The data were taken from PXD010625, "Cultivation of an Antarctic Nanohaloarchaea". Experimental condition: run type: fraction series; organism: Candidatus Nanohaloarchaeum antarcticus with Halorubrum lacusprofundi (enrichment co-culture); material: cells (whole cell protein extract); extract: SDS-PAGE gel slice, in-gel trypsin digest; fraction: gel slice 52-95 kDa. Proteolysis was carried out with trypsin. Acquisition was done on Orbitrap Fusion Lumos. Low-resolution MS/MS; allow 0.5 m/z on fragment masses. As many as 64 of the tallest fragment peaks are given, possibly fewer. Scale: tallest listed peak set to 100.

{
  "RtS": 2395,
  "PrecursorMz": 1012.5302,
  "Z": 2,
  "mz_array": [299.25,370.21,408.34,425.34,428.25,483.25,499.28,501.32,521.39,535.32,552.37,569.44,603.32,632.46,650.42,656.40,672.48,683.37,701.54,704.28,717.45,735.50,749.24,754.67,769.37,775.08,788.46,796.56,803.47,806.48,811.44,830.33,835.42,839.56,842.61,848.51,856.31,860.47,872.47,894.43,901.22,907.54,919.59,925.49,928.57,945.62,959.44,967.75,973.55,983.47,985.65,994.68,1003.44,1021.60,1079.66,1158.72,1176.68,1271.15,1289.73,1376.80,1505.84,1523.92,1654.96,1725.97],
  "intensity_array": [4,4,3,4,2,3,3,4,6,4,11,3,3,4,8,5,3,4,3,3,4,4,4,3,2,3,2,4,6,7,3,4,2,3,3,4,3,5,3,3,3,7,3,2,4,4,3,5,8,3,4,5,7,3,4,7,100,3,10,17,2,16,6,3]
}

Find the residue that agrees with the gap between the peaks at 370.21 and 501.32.
The distance between the peaks is 131.11, which fits the residue mass of methionine (M), 131.04.

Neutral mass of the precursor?
The calculation (m/z − 1.00728) × 2 returns 2023.046 Da.

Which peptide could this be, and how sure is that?
LGQAMFSIPATTGVEFGLGK (confident)

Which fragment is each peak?
370.21 (b4) | 483.25 (b5-H2O) | 501.32 (b5) | 521.39 (y5) | 632.46 (y6-H2O) | 650.42 (y6) | 717.45 (b7-H2O) | 735.50 (b7) | 788.46 (y8-H2O) | 806.48 (y8) | 848.51 (b8) | 907.54 (y9) | 928.57 (b9-NH3) | 945.62 (b9) | 1079.66 (y11) | 1158.72 (y12-H2O) | 1176.68 (y12) | 1289.73 (y13) | 1376.80 (y14) | 1505.84 (y15-H2O) | 1523.92 (y15) | 1654.96 (y16) | 1725.97 (y17)

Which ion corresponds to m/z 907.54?
The peak at m/z 907.54 belongs to y9, i.e. the last 9 residues (TGVEFGLGK), charge 1+.

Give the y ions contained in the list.
y5, y6, y8, y9, y11, y12, y13, y14, y15, y16 and y17.

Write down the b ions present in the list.
b4, b5, b7, b8 and b9.

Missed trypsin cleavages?
It has none.